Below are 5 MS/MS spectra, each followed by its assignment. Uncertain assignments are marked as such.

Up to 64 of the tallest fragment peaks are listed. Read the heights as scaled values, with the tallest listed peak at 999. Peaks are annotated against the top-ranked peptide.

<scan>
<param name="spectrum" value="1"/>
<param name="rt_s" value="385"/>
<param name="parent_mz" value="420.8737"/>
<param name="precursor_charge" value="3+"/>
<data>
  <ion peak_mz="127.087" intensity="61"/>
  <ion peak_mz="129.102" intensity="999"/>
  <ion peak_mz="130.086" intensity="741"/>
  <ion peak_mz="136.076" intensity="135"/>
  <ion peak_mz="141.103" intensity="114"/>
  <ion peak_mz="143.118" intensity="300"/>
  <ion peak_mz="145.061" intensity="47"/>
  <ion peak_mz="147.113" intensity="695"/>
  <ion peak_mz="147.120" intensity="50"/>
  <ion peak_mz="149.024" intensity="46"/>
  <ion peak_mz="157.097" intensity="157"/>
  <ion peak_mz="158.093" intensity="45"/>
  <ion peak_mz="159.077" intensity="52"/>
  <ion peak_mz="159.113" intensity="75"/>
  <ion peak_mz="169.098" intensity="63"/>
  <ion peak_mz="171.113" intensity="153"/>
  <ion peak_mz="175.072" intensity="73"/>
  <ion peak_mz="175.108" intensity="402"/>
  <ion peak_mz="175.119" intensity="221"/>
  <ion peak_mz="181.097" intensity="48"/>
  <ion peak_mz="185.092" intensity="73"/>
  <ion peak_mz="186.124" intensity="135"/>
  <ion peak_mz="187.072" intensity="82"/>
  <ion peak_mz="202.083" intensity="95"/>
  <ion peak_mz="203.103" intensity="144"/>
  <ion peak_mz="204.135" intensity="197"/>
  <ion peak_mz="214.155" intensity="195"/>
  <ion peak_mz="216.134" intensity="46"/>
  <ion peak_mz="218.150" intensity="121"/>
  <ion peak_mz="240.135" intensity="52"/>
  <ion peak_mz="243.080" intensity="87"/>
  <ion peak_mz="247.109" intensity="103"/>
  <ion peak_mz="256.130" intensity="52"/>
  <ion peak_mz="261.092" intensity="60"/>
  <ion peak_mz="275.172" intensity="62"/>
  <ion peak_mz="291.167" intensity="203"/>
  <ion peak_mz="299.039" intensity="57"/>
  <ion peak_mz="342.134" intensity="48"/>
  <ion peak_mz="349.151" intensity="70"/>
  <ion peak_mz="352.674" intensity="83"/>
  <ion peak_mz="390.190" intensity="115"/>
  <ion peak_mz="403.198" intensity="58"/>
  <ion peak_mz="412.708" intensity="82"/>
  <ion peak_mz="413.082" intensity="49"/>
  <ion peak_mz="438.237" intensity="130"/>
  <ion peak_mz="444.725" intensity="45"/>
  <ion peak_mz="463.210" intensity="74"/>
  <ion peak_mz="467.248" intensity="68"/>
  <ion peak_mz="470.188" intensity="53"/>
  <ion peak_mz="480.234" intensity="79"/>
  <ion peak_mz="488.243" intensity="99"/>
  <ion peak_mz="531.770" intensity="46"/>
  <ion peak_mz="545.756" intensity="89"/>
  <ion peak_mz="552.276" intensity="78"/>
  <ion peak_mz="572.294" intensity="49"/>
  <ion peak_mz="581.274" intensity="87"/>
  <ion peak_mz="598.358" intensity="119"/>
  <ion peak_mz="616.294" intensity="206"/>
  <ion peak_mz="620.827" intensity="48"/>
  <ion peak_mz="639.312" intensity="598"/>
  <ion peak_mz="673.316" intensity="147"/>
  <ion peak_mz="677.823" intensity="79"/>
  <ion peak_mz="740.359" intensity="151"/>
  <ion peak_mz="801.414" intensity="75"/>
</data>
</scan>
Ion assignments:
- 147.113: y1+ +K
- 218.150: y2+ +A
- 616.294: y5+ +PDE[Carbamidomethyl]
- 673.316: y6+ +G
- 801.414: y7+ +K
- 444.725: y8++ +S
- 488.243: y9++ +S
- 545.756: y10++ +D
- 581.274: y11++ +A
- 171.113: b2+ +VA
- 129.102: y1-H2O+
- 130.086: y1-NH3+
- 143.118: a2+
- 470.188: internal-PDE[Carbamidomethyl]A
Call: VADSSKGPDE[Carbamidomethyl]AK, toss-up / VADSSKGPD[Carbamidomethyl]EAK, long shot
Same sequence; the site is what is uncertain.

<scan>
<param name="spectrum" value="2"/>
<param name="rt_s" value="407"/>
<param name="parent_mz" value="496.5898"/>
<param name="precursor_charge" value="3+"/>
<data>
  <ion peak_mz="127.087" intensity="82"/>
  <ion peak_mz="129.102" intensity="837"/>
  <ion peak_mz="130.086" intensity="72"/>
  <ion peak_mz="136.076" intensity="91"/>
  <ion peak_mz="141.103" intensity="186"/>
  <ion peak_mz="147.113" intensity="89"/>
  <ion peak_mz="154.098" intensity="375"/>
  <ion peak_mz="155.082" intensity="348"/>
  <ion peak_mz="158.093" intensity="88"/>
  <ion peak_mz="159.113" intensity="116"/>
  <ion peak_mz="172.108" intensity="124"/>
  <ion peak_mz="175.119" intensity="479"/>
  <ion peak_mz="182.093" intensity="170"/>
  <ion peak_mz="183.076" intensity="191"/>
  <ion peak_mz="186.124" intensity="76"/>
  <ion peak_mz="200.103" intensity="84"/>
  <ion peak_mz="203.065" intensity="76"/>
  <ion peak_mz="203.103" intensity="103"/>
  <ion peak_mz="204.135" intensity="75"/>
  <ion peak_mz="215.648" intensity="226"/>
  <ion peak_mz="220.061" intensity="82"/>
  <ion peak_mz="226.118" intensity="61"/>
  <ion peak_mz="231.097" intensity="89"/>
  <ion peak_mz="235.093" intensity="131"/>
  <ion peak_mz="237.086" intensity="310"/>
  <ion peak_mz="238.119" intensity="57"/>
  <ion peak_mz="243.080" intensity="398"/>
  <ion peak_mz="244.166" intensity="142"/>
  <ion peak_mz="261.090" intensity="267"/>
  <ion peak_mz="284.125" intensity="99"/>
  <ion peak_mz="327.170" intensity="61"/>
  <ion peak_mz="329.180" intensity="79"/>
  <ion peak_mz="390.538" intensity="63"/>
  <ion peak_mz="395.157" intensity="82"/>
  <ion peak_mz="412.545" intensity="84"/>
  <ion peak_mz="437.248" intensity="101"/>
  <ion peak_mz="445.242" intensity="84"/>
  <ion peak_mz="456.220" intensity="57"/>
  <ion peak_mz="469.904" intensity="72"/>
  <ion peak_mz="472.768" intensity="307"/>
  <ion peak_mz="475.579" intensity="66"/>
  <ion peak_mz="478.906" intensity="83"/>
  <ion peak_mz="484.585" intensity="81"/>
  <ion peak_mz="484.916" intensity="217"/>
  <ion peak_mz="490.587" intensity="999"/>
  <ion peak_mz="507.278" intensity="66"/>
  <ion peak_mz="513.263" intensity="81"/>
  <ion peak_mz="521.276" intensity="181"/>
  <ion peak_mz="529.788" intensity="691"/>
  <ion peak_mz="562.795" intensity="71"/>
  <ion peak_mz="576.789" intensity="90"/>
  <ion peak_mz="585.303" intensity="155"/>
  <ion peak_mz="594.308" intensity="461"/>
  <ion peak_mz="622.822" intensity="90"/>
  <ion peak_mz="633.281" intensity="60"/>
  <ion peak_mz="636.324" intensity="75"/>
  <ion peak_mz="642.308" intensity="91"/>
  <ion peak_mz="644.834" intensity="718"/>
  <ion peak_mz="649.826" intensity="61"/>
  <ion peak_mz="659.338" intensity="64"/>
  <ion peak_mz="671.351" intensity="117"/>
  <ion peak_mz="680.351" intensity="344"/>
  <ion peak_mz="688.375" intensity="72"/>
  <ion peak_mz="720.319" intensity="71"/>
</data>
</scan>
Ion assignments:
- 175.119: y1+ +R
- 215.648: y3++ +VR
- 688.375: y5+ +EE
- 437.248: y6++ +K[Carbamidomethyl]
- 472.768: y7++ +A
- 529.788: y8++ +N
- 594.308: y9++ +E
- 644.834: y10++ +T
- 680.351: y11++ +A
- 200.103: b2+ +QA
- 158.093: y1-NH3+
- 671.351: y5-NH3+
- 521.276: y8-NH3++
- 585.303: y9-H2O++
- 636.324: y10-NH3++
- 182.093: b2-H2O+
- 183.076: b2-NH3+
- 284.125: b3-NH3+
- 172.108: a2+
- 490.587: p-H2O+++
- 203.103: internal-TE-CO
- 231.097: internal-TE
Call: QATENAK[Carbamidomethyl]EEVRR, likely

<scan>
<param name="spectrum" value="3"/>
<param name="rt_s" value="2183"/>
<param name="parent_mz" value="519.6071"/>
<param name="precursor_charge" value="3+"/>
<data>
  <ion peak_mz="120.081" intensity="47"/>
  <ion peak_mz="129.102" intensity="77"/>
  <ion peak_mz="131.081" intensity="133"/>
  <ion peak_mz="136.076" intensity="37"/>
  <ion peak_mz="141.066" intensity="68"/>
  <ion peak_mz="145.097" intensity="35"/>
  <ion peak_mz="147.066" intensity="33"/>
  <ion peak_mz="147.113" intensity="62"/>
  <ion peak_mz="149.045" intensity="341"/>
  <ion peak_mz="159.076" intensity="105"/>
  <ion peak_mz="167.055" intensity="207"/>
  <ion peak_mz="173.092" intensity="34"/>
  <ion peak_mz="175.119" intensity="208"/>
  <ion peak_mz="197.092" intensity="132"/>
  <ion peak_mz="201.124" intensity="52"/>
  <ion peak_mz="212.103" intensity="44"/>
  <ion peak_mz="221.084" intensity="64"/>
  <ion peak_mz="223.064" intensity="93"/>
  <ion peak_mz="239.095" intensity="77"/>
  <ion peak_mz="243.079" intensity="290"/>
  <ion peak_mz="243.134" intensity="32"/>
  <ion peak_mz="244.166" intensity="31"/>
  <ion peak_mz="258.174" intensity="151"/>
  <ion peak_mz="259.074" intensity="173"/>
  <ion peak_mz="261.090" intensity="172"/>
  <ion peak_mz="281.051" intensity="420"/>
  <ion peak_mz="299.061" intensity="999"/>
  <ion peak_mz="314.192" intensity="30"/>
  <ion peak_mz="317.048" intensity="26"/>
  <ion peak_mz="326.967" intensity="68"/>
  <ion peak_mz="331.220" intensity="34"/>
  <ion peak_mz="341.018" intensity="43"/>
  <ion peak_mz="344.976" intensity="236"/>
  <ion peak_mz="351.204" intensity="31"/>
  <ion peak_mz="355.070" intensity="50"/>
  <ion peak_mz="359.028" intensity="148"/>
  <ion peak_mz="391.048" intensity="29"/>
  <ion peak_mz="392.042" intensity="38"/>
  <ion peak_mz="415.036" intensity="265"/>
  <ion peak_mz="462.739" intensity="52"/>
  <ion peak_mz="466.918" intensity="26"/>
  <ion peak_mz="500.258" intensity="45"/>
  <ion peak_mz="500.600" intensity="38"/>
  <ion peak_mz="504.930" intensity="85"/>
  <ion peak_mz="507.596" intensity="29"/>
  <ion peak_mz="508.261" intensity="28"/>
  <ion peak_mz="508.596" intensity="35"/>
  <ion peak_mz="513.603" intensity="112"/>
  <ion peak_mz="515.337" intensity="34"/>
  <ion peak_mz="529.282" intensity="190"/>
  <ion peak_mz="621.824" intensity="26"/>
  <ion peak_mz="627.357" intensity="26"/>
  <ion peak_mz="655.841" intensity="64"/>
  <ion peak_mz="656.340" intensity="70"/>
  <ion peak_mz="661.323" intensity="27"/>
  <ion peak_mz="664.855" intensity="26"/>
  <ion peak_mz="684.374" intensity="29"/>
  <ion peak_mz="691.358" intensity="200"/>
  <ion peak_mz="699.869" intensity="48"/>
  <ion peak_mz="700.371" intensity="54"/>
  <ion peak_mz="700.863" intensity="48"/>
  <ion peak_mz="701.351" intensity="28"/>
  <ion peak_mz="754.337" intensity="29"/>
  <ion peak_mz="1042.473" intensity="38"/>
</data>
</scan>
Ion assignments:
- 175.119: y1+ +R
- 331.220: y2+ +R
- 515.337: y4+ +AL
- 258.174: y4++
- 351.204: y6++ +GE
- 529.282: y10++
- 699.869: y13++ +ANR
- 466.918: y13+++
- 500.600: y14+++ +T
- 159.076: b2+ +GT
- 500.258: b5+ +ANR
- 1042.473: b11+
- 314.192: y2-NH3+
- 627.357: y5-NH3+
- 684.374: y6-NH3+
- 655.841: y12-NH3++
- 691.358: y13-NH3++
- 141.066: b2-H2O+
- 212.103: b3-H2O+
- 131.081: a2+
- 513.603: p-H2O+++
- 656.340: y12-NH3++ 13C
- 700.371: y13++ 13C
Call: GTANRPMGAGEALRR, very likely
Theoretical neutral mass: 1555.8001 Da
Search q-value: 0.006
Specificity: one end was not made by the enzyme
Residues whose order the peaks leave open: A3-R5, P6-A9, G10-E11, A12-L13

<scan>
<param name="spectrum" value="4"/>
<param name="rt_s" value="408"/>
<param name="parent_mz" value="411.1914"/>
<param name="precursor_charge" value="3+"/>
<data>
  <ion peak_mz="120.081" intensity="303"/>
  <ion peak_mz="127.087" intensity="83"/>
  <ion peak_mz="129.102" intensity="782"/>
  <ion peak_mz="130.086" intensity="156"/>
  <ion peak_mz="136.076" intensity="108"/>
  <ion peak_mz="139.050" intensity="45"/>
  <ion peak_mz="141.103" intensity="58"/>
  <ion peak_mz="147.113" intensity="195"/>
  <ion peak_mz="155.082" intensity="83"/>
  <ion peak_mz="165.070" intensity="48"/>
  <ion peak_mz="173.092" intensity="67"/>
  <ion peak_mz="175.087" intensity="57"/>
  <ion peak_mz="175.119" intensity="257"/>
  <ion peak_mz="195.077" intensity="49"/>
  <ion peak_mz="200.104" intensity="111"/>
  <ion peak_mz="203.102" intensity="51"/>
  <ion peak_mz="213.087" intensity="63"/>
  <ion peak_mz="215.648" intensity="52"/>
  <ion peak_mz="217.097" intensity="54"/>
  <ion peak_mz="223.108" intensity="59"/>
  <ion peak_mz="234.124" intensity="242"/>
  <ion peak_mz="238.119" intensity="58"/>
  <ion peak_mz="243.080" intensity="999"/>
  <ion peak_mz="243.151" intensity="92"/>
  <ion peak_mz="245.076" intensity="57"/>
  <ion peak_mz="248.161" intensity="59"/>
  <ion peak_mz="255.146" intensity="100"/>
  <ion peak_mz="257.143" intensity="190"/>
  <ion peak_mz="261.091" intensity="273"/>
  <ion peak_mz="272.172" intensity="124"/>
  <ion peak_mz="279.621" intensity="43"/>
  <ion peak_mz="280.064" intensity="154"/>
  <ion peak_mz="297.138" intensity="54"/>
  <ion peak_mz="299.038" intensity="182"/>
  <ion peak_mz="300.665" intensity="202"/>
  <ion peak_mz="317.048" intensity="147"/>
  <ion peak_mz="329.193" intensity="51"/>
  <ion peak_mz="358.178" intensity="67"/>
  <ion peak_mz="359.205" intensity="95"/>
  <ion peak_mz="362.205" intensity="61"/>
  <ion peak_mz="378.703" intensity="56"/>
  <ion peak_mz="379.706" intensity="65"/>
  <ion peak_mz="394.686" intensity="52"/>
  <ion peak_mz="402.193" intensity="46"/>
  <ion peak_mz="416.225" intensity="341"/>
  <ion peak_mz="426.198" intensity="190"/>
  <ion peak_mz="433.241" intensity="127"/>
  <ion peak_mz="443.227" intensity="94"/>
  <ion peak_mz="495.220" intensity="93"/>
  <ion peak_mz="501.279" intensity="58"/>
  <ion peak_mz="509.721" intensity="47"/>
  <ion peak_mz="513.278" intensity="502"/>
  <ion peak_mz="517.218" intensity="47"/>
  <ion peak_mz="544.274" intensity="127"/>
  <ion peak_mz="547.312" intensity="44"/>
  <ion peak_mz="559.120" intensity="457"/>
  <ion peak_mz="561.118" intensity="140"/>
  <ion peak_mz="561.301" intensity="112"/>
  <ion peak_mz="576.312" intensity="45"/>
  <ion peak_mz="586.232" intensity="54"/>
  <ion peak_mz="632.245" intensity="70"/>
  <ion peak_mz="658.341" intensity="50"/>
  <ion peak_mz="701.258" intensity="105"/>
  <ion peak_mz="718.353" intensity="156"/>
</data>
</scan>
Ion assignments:
- 175.119: y1+ +R
- 272.172: y2+ +P
- 329.193: y3+ +G
- 243.151: y4++ +R
- 300.665: y5++ +D
- 358.178: y6++ +D
- 509.721: y9++ +GMD
- 402.193: b3+ +[Carbamidomethyl]-RGM
- 517.218: b4+ +D
- 632.245: b5+ +D
- 255.146: y2-NH3+
Call: [Carbamidomethyl]-RGMDDDRGPR, long shot / RGM[Carbamidomethyl]DDDRGPR, long shot
Same sequence; the site is what is uncertain.

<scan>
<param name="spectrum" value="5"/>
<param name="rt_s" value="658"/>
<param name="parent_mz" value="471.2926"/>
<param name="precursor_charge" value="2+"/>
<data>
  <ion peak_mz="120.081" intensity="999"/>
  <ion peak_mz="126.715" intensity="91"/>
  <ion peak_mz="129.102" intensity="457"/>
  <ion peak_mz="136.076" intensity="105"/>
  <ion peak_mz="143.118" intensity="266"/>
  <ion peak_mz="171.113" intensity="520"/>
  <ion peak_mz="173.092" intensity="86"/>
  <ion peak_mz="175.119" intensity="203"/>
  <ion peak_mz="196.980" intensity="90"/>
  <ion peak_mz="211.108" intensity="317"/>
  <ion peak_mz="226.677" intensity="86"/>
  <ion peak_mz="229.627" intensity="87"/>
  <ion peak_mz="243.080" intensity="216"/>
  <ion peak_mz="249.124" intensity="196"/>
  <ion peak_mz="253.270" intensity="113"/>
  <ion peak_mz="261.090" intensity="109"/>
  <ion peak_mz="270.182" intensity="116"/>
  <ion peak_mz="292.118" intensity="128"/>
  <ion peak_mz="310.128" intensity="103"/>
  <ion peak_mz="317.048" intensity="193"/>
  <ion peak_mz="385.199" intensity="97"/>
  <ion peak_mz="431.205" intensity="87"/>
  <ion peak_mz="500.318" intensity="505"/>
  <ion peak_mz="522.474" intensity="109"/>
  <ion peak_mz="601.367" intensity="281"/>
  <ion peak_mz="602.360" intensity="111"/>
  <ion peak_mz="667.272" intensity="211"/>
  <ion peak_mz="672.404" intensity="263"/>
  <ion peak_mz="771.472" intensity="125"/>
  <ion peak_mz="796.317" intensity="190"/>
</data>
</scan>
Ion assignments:
- 500.318: y4+
- 601.367: y5+ +T
- 672.404: y6+ +A
- 771.472: y7+ +V
- 171.113: b2+ +VA
- 270.182: b3+ +V
- 129.102: y1-H2O+
- 143.118: a2+
Call: VAVATPAK[Carbamidomethyl]K, likely

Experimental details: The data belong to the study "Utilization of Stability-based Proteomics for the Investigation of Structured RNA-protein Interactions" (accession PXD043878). Species of origin: Homo sapiens. The peptides result from digestion with trypsin. Data were collected with HCD fragmentation on Orbitrap Exploris 480.